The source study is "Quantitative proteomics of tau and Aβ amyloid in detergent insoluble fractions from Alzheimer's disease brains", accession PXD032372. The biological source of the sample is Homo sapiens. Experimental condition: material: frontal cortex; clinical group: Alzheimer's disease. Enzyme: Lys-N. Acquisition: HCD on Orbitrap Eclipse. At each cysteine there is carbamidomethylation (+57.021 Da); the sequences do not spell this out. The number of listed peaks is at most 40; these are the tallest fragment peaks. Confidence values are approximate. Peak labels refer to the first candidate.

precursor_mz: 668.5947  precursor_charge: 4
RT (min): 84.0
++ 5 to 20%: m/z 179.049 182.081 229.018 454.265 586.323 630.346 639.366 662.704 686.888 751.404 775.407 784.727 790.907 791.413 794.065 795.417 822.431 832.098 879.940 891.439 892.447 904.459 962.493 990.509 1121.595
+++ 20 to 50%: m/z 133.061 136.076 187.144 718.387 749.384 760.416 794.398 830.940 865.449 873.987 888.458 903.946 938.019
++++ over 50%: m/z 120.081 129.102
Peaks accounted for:
imm. F 120.08
y1 133.06
imm. Y 136.08
b6 586.32
y6 718.39
b7 749.38
y13-NH3^2 751.40
b15^2 790.91
b15^2 13C 791.41
y14^2 795.42
y15-NH3^2 822.43
y15^2 830.94
y7 865.45
y16-NH3^2 879.94
y16^2 888.46
b17^2 903.95
Match: KSLAEGYFDAAGRLTPEFSQRLTN
Probability correct: 90%
Precursor error: +3.6 ppm
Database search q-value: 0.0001
Species: Homo sapiens
Neutral mass: 2670.350 Da
Order not shown by the fragments: K1-G6, A11-T15, P16-E17, S19-T23